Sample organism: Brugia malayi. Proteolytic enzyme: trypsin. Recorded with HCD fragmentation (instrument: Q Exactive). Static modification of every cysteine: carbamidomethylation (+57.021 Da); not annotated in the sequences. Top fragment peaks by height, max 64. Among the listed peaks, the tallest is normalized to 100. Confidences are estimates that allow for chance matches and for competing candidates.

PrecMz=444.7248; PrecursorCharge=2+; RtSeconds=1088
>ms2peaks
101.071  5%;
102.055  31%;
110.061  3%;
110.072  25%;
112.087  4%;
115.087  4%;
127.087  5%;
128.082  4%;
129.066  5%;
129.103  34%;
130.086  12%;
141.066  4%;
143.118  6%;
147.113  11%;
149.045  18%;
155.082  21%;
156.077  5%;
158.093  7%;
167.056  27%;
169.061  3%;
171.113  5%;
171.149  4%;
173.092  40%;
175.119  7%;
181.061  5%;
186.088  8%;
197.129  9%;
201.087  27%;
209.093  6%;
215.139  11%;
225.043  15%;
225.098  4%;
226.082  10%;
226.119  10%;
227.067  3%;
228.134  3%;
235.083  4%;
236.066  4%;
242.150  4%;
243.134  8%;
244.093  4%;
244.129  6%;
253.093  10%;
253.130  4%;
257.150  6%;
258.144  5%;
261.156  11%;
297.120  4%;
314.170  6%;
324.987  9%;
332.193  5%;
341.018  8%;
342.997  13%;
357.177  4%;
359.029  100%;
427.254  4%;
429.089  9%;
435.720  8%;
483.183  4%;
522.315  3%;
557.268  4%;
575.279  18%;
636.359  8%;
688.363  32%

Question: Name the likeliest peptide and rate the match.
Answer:
  AEIENANK, probability 0.98

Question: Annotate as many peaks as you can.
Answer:
y1	147.11
y2	261.16
y3	332.19
y5	575.28
y6	688.36
b2	201.09
b3	314.17
y1-H2O	129.10
y1-NH3	130.09
y2-NH3	244.13
y5-H2O	557.27
a2	173.09
p-H2O(2+)	435.72
internal IEN	357.18
immonium E	102.06

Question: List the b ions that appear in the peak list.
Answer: b2 and b3.

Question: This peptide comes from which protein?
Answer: Alpha-tubulin N-acetyltransferase (Bm6206, A0A4E9F073), residues 206 to 213 (shared; other genes: 1).